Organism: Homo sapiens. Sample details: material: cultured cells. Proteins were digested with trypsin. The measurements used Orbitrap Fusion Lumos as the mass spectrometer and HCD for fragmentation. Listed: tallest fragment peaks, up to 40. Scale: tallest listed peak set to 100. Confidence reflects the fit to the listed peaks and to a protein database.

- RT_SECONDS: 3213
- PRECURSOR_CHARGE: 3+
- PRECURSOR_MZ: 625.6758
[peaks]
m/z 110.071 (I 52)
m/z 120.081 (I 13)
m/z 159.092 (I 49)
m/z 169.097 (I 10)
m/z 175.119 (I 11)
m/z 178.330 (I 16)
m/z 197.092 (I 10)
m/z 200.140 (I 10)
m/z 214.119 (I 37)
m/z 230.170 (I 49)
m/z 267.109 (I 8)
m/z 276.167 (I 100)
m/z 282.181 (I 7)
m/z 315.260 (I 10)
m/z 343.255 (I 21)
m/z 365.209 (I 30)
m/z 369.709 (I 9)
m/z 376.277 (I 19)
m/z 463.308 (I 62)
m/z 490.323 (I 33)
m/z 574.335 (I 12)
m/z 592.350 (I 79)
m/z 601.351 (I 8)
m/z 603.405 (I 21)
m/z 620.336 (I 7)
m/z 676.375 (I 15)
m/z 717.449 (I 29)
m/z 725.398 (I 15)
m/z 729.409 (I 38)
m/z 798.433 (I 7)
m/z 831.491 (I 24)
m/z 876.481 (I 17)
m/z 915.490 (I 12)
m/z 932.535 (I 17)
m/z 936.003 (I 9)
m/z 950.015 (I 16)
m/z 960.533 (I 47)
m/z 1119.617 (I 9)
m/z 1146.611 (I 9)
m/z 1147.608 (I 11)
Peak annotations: 110.071 -> immonium H, 120.081 -> immonium F, 159.092 -> immonium W, 230.170 -> whole tag, 267.109 -> int. HE, 315.260 -> a_1, 343.255 -> b_1, 365.209 -> y_4++, 376.277 -> y_1, 463.308 -> y_2, 490.323 -> b_2, 574.335 -> y_3-H2O, 592.350 -> y_3, 603.405 -> b_3, 717.449 -> b_4, 729.409 -> y_4, 831.491 -> b_5, 915.490 -> y_5, 932.535 -> a_6, 960.533 -> b_6, 1146.611 -> b_7, 1147.608 -> b_7 isotope
Possible sequences:
1. (+229.16)-IFINNEWHESK(+229.16), 99%
Elemental formula: C81[13C]8H133N19[15N]2O23
Intensity explained: 67%
Bond coverage: 10 of 10
Precursor neutral mass: 1874.006 Da
Residues the ladder does not order: none